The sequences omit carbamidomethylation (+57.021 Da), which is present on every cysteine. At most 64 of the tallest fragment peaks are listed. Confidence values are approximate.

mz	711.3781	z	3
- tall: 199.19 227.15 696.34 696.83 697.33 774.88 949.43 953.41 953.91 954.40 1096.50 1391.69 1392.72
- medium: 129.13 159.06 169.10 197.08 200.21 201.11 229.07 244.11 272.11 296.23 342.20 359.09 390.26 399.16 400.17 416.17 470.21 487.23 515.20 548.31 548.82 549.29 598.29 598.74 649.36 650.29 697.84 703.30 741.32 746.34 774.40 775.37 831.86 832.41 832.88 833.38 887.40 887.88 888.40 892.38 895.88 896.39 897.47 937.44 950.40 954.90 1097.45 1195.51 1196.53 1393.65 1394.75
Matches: {"LIDQDGVPVVFGGWTSASRK": 0.99}
Modified residues: none; Calculated monoisotopic mass: 2131.1062 Da; Precursor mass error: +2.9 ppm; Explained intensity: 53%; Bond coverage: 13 of 19; Residues the ladder does not order: P8-V9, G13-W14, S16-A17, S18-K20
Marked peaks: y3 = 390.26, y5 = 548.31, y6 = 649.36, y8 = 892.38, y9 = 949.43, y10 = 1096.50, y10(2+) = 548.82, y11 = 1195.51, y11(2+) = 598.29, y13 = 1391.69, y13(2+) = 696.34, y14(2+) = 746.34, y15(2+) = 774.88, y16(2+) = 831.86, y17(2+) = 896.39, y18(2+) = 953.91, b2 = 227.15, b3 = 342.20, b4 = 470.21, b7 = 741.32, b9 = 937.44, y1-H2O = 129.13, a2 = 199.19, Imm-W = 159.06, y9 iso1 = 950.40, y10 iso1 = 1097.45, y11 iso1 = 1196.53, y13 iso1 = 1392.72

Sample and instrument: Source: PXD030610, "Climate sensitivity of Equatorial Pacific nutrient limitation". Recorded for this sample: organism: marine plankton community; material: filtered near-surface seawater particles. Enzymatic digestion was performed using trypsin. The instrument was Orbitrap Fusion. Fragment tolerance: 0.5 m/z.